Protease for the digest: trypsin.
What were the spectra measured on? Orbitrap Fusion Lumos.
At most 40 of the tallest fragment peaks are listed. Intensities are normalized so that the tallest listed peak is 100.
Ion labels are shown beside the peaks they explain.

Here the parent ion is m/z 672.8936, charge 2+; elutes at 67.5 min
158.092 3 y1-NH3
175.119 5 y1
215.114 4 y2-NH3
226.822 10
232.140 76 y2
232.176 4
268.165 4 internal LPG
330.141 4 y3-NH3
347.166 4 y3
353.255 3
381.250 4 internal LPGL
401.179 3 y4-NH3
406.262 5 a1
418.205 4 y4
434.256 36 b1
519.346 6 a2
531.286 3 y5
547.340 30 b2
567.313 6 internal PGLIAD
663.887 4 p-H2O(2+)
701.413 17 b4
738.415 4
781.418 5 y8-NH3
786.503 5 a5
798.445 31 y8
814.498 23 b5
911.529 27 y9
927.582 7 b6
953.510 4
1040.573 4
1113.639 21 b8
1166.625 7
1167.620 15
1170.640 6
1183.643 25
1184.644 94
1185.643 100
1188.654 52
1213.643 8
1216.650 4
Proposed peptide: (tmtpro)-ELPGLIADGR (secure)
PTMs: a TMTpro tag on the N-terminus; Elemental formula: C53[13C]7H102N14[15N]2O18; Theoretical neutral mass: 1343.7734 Da; Cleavages seen: 8 of 9; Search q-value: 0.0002